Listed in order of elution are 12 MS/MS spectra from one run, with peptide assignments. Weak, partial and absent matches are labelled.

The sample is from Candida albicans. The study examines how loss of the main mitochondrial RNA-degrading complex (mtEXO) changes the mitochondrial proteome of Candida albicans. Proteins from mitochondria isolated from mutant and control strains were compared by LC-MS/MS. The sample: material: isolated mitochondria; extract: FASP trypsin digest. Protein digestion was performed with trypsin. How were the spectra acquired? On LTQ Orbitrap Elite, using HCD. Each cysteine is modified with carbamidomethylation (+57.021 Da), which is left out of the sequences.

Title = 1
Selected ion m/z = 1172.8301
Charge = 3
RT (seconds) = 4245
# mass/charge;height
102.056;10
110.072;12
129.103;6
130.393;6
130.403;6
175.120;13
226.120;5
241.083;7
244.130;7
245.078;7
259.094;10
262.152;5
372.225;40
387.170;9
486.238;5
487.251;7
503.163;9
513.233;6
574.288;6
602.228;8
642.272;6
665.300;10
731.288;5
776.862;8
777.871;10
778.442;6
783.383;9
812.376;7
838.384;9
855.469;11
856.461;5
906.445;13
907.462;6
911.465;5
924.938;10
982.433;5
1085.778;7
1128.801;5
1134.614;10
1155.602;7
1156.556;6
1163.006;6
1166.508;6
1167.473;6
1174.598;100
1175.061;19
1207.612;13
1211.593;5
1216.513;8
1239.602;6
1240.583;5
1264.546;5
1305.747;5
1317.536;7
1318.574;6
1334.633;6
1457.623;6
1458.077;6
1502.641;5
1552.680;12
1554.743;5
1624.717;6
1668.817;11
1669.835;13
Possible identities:
#1 EDEEVEEEKEEEEEEAPVEDKENVEHDEL isolated at M+2 - 90%
Intensity explained: 12%
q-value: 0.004
Order not shown by the fragments: E1-D2, E6-E15, P17-V24, H26-L29
What each peak is: 110.072 immonium H | 102.056 a1 | 503.163 b4 | 776.862 y13^2 | 602.228 b5 | 245.078 b2 | 812.376 y14^2 | 513.233 y4 | 642.272 y5

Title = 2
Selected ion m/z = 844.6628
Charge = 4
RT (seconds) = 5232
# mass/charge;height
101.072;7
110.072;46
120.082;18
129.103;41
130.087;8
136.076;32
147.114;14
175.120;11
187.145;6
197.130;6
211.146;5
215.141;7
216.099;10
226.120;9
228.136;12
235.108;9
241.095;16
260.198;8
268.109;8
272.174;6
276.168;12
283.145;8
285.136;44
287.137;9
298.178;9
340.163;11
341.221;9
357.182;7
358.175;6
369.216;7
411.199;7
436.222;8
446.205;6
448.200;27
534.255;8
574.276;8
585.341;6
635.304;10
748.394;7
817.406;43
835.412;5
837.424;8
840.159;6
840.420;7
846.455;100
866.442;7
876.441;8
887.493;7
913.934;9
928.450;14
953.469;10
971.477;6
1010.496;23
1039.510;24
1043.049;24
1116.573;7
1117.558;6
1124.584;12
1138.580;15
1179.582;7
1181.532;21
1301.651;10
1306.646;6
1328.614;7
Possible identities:
#1 GSVGYKPLFNQDIEHGAANAASHGSSAFVGETR isolated at M+1 - 85%
#2 another sequence or form - 15%
Intensity explained: 26%
Order not shown by the fragments: G1-K6, P7-D12, I13-E14, H15-S22, S26-E31
What each peak is: 110.072 immonium H | 136.076 immonium Y | 1010.496 y10 | 120.082 immonium F | 928.450 y27^3 | 276.168 y2 | 175.120 y1 | 953.469 y9 | 913.934 y19^2 | 226.120 b3-H2O | 574.276 y11^2 | 866.442 y8 | 357.182 internal QDI | 101.072 immonium Q | 840.159 precursor-NH3^4 | 446.205 b5-H2O | 1306.646 b12

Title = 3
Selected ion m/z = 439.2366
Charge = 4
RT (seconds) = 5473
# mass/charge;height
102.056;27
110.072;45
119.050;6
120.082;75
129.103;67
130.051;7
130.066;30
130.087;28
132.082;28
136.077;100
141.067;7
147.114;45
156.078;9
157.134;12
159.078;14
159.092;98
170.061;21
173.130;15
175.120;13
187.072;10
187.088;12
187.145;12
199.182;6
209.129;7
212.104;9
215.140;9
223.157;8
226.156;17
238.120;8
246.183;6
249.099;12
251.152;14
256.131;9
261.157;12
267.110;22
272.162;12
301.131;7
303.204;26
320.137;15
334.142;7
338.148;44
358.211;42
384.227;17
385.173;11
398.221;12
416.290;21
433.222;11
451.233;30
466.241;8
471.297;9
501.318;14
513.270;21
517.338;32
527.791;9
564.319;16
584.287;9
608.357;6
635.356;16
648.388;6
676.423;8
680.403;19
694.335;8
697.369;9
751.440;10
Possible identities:
#1 KPSAEWGEFLHIPNK isolated at M+1 - 99%
Intensity explained: 45%
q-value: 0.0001
Order not shown by the fragments: K1-P2, S3-A4, G7-L10
What each peak is: 159.092 immonium W | 120.082 immonium F | 129.103 y1-H2O | 147.114 y1 | 110.072 immonium H | 358.211 y3 | 130.087 y1-NH3 | 102.056 immonium E | 513.270 b5 | 384.227 b4 | 226.156 b2 | 261.157 y2 | 398.221 internal FLH | 385.173 internal PSAE | 527.791 y9^2 | 256.131 internal PSA | 471.297 y4 | 238.120 internal PSA-H2O | 209.129 b2-NH3 | 334.142 internal GEF | 608.357 y5

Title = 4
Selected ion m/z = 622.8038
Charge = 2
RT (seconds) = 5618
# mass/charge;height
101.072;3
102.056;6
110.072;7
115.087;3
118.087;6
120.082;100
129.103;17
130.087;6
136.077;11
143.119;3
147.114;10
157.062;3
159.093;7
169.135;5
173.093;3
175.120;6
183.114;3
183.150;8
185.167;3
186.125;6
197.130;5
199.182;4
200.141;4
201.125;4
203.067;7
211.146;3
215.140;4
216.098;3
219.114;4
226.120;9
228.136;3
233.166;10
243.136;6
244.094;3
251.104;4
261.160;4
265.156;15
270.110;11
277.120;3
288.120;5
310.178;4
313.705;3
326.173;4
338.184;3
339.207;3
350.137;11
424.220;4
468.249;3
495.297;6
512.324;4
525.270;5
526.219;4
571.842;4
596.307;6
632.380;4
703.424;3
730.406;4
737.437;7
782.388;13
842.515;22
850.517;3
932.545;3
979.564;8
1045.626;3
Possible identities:
#1 SDFIWATNYK - 99%
Intensity explained: 48%
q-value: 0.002
Order not shown by the fragments: S1-D2
What each peak is: 120.082 immonium F | 129.103 y1-H2O | 782.388 y6 | 136.077 immonium Y | 350.137 b3 | 233.166 internal FI-CO | 147.114 y1 | 203.067 b2 | 159.093 immonium W | 130.087 y1-NH3 | 596.307 y5 | 525.270 y4 | 310.178 y2 | 261.160 internal FI | 424.220 y3 | 173.093 internal AT | 216.098 internal TN

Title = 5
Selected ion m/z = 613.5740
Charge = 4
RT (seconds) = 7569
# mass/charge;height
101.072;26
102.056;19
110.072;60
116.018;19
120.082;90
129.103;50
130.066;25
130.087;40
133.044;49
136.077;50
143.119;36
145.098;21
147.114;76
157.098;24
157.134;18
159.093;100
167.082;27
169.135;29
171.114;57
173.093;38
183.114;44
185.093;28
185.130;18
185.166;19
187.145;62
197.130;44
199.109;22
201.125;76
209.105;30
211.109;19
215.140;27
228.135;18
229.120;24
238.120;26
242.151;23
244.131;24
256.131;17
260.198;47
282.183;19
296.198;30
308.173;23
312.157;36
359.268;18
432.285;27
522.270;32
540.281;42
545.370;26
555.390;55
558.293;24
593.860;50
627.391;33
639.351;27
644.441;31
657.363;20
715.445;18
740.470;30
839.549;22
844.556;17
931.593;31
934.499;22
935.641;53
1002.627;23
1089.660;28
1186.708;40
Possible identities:
#1 EVTLGCDSCWVAHPALVPVVLK isolated at M+1 - 90%
Intensity explained: 36%
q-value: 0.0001
Order not shown by the fragments: E1-V2, T3-H13, P14-V17, P18-V19
What each peak is: 159.093 immonium W | 147.114 y1 | 201.125 a2 | 110.072 immonium H | 555.390 y5 | 935.641 y9 | 129.103 y1-H2O | 133.044 immonium C(cam) | 260.198 y2 | 130.087 y1-NH3 | 312.157 b3-H2O | 296.198 internal VPV | 229.120 b2 | 308.173 internal VAH | 102.056 a1 | 211.109 b2-H2O | 282.183 internal PAL | 359.268 y3

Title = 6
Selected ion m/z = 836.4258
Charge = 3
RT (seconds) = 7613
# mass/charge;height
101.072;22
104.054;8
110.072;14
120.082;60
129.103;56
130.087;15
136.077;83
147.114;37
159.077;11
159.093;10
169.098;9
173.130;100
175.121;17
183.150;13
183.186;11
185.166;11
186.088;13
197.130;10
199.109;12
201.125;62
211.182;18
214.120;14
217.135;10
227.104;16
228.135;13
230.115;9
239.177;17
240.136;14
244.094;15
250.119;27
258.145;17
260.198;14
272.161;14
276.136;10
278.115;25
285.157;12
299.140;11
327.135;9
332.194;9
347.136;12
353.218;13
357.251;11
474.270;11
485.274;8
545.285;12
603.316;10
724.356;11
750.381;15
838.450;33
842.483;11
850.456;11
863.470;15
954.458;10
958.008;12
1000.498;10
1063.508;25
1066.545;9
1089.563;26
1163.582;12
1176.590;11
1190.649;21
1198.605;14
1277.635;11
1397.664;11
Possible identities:
#1 SIVNAMEDLKQTSPELFEAANAK isolated at M+1 - 98%
Intensity explained: 42%
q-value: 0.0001
Order not shown by the fragments: S1-I2, V3-A5, M6-Q11, P14-E15, N21-A22
What each peak is: 173.130 a2 | 201.125 b2 | 120.082 immonium F | 129.103 y1-H2O | 147.114 y1 | 1089.563 y10 | 101.072 immonium Q | 130.087 y1-NH3 | 750.381 y7 | 863.470 y8 | 545.285 y10^2 | 285.157 internal VNA | 1277.635 y12 | 474.270 y5 | 1176.590 y11 | 603.316 y6 | 332.194 y3 | 485.274 b5 | 104.054 immonium M

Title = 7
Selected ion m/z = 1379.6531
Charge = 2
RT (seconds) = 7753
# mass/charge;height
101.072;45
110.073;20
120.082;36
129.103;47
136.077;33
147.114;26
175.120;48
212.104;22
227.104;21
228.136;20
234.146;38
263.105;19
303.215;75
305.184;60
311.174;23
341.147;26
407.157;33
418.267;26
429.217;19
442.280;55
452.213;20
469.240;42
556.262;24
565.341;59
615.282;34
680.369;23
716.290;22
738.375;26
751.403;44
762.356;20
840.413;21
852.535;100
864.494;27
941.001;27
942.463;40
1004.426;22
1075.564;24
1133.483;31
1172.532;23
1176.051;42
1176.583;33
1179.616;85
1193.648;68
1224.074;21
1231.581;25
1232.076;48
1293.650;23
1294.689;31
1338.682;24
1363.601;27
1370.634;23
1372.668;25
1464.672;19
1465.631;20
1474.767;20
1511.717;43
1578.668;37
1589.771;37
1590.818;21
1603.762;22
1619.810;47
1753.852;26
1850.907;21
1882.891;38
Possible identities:
#1 YDQPENKEEIMSNPSMLADFIASK isolated at M+1 - 99%
Intensity explained: 49%
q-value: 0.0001
Order not shown by the fragments: Y1-Q3, P4-K7, M11-S12, P14-M16
What each peak is: 1179.616 y11 | 305.184 y3 | 565.341 y5 | 1232.076 y22-NH3^2 iso1 | 129.103 y1-H2O | 101.072 immonium Q | 751.403 y7 | 1511.717 y14 | 469.240 internal PENK | 1176.051 y21^2 | 1882.891 y17 | 234.146 y2 | 1578.668 b13 | 120.082 immonium F | 615.282 internal PSMLAD | 407.157 b3 | 136.077 immonium Y | 1133.483 b9 | 864.494 y8 | 1753.852 y16 | 147.114 y1 | 341.147 internal DQP | 418.267 y4 | 1231.581 y22-NH3^2 | 1370.634 precursor-NH3^2 | 680.369 y6 | 1293.650 y12 | 1004.426 b8 | 429.217 internal PSML

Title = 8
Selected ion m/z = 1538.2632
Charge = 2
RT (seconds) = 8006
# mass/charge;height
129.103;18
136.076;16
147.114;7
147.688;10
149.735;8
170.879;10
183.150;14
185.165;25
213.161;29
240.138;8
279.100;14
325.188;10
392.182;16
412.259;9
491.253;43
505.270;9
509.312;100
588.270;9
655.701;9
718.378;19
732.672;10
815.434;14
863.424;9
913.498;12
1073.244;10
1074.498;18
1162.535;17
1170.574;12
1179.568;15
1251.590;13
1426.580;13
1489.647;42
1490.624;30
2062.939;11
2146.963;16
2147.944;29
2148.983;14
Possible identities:
#1 VIYDINPLPTAQFLPDDHFTQVCENK isolated at M+1 - 60%
#2 VIYDINPLPTAQ[Deamidated]FLPDDHFTQVCENK - 25%
Either deamidation, or the instrument picked a heavier isotope.
What each peak is, taking the likeliest candidate: 491.253 b4 | 1489.647 y12 | 213.161 b2 | 185.165 a2 | 718.378 b6 | 129.103 y1-H2O | 1162.535 y9 | 136.076 immonium Y | 392.182 internal IYD | 815.434 b7 | 325.188 internal INP | 505.270 internal IYDI | 147.114 y1

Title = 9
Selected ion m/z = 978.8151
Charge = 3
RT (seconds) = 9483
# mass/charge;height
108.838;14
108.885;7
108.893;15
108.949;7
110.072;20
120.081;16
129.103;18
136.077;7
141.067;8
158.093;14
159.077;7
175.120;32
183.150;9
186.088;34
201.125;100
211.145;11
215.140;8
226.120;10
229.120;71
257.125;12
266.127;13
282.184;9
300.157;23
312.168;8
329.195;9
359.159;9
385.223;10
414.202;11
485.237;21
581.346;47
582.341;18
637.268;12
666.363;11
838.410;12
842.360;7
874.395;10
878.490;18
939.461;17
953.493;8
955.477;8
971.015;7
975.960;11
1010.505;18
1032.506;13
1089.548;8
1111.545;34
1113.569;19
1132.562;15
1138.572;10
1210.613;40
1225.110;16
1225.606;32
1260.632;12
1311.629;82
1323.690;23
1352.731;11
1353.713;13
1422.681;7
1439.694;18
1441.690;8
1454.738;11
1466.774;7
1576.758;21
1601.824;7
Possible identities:
#1 DLANAGQSILCTIHQPSATLFEEFDR isolated at M+1 - 99%
Intensity explained: 60%
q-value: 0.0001
Order not shown by the fragments: D1-L2, G6-Q7, S8-I9, C11-I13, P16-A18, T19-L20, F21-D25
What each peak is: 201.125 a2 | 1311.629 y11 | 229.120 b2 | 1111.545 b21-NH3^2 | 186.088 internal AN | 175.120 y1 | 1225.606 y21^2 iso1 | 300.157 b3 | 1576.758 y13 | 485.237 b5 | 110.072 immonium H | 1439.694 y12 | 939.461 b18^2 | 120.081 immonium F | 1225.110 y21^2 | 1132.562 y19^2 | 158.093 y1-NH3 | 1032.506 y17^2 | 266.127 internal HQ | 1260.632 y22^2 | 257.125 internal ANA | 414.202 b4 | 975.960 y16^2 | 226.120 internal QP | 215.140 internal TI | 141.067 internal SA-H2O | 159.077 internal SA | 1422.681 y12-NH3 | 842.360 y6

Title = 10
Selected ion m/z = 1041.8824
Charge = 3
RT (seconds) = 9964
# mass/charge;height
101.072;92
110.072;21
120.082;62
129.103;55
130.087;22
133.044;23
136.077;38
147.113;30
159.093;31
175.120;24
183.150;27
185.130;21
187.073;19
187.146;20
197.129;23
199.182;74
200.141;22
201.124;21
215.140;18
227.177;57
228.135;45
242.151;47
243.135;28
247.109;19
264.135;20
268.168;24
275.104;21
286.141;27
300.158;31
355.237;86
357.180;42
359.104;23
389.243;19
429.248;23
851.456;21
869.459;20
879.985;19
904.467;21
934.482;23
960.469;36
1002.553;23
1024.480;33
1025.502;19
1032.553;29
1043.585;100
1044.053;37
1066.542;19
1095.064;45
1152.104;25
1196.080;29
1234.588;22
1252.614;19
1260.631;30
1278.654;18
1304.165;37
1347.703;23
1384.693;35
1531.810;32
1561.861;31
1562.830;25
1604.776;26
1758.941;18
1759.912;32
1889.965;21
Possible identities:
#1 LLQYSTDLGELMGGIAIDSIKEEEKLEK isolated at M+1 - 90%
Intensity explained: 42%
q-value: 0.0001
Order not shown by the fragments: Y4-L8, E10-L11, G14-I15, A16-I17, D18-I20, E22-K25, L26-E27
What each peak is: 101.072 immonium Q | 355.237 b3 | 199.182 a2 | 227.177 b2 | 129.103 y1-H2O | 1095.064 y20^2 | 228.135 internal GGI | 136.077 immonium Y | 1384.693 y25^2 | 1531.810 y13 | 147.113 y1 | 1032.553 y8 | 286.141 internal DLG | 1347.703 y11 | 934.482 b8 | 130.087 y1-NH3 | 851.456 y15^2 | 1889.965 y17 | 904.467 y7 | 1066.542 y19^2 | 389.243 y3 | 879.985 y16^2 | 1758.941 y16

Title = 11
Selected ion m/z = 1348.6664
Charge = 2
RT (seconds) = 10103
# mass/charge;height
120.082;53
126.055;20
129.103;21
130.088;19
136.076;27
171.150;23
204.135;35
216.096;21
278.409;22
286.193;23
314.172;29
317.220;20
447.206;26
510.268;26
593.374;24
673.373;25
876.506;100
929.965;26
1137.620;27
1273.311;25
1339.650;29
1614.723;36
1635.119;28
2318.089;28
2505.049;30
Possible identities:
#1 VVDVEN[Deamidated]ESAVQEGSDFLPWYLLGK isolated at M+1 - 45%
#2 VVDVENESAVQ[Deamidated]EGSDFLPWYLLGK isolated at M+1 - 10%
#3 another sequence or form - 45%
What each peak is, taking the likeliest candidate: 876.506 y7 | 120.082 immonium F | 204.135 y2 | 1339.650 precursor-NH3^2 | 314.172 b3 | 136.076 immonium Y | 447.206 internal PWY | 673.373 internal PWYLL | 593.374 y5 | 171.150 a2 | 129.103 y1-H2O | 317.220 y3 | 130.088 y1-NH3

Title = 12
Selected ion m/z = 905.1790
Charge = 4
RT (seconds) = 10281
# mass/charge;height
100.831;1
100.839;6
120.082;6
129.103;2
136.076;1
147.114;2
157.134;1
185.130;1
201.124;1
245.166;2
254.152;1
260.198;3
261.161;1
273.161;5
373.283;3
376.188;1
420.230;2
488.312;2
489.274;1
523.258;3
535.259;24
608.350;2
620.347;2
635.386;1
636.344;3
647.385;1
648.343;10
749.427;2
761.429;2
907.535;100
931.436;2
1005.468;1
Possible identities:
#1 ALSTISDDVDLFCGIFPAEVEVLCDHDMYKR isolated at M+2 - 30%
#2 DGMNVLFDFSPMVLARSTWPFHSSQDYNDLK - 15%
#3 another sequence or form - 55%
The fragments do not clearly separate these candidates.
What each peak is, taking the likeliest candidate: 120.082 immonium F | 931.436 y15^2 | 136.076 immonium Y | 157.134 a2 | 254.152 b3-H2O | 185.130 b2